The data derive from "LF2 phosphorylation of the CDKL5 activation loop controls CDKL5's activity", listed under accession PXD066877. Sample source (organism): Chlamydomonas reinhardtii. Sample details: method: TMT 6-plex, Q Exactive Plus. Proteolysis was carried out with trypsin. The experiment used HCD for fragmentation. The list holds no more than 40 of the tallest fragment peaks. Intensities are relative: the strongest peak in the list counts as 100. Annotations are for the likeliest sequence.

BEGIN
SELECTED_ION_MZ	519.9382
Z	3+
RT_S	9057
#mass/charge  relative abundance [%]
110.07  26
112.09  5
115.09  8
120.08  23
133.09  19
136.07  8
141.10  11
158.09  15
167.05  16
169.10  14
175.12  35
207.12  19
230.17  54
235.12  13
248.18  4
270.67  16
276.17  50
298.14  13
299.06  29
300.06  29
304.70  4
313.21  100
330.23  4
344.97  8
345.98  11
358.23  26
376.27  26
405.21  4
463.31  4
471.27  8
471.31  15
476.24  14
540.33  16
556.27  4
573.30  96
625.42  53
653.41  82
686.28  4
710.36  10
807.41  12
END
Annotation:
175.12,y1
276.17,y2
405.21,y3
476.24,y4
573.30,y5
710.36,y6
807.41,y7
358.23,b1
471.31,b2
158.09,y1-NH3
556.27,y5-NH3
540.33,b3-H3PO4
653.41,b4-H3PO4
330.23,a1
141.10,int. PA-CO
169.10,int. PA
207.12,int. PH-CO
235.12,int. PH
298.14,int. PAE
110.07,immonium H
112.09,immonium R-NH3
230.17,tag ion
Candidate: (tmt)-QLS(ph)LPHPAETR
Assignment confidence: 99%
Modified residues: a TMT 6/10/11-plex tag on the N-terminus and phosphorylation on S3
Share of listed intensity explained: 59%
Observed mass: 1556.793 Da